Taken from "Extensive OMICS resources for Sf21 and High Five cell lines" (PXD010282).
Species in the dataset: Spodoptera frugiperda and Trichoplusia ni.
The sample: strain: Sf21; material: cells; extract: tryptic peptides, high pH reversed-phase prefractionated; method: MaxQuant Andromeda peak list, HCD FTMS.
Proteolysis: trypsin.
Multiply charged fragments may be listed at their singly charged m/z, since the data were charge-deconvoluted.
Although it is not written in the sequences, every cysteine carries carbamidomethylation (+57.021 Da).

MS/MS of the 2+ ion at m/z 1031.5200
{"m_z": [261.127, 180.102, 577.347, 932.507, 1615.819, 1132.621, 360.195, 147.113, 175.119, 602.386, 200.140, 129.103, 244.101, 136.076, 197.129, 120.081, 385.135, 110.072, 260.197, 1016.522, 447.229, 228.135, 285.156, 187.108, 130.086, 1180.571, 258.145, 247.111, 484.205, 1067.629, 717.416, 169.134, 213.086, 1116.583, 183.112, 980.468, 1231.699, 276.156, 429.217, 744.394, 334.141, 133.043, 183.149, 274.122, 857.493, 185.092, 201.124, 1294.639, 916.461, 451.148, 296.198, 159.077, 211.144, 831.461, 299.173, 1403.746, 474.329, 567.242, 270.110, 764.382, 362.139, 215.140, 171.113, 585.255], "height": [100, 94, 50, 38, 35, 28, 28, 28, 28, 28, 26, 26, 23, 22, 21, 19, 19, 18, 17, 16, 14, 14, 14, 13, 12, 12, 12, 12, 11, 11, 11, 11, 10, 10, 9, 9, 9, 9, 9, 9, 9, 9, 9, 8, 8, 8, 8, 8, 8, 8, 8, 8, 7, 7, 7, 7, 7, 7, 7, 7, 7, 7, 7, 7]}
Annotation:
- 147.113: y_1
- 260.197: y_2
- 474.329: y_4
- 602.386: y_6
- 717.416: y_7
- 831.461: y_8
- 932.507: y_9
- 1132.621: y_11
- 1231.699: y_12
- 1403.746: y_14
- 1615.819: y_16
- 261.127: b_2
- 360.195: b_3
- 447.229: b_4
- 129.103: y_1-H2O
- 130.086: y_1-NH3
- 197.129: b_2-CH4SO
- 296.198: b_3-CH4SO
- 429.217: b_4-H2O
- 270.110: internal-PDG
- 334.141: internal-M[Oxidation]VS
- 385.135: internal-PDGD
- 484.205: internal-PDGDV
- 585.255: internal-PDGDVT
Match: LM[Oxidation]VSPDGDVTVTNDGATILK
Certainty: 99%
Molecular formula: C87H148N22O33S; Calculated monoisotopic mass: 2061.0300 Da; Precursor neutral mass: 2061.025 Da; Order not shown by the fragments: L1-M2, P5-D6, G7-D8, T10-V11, G15-A16, T17-I18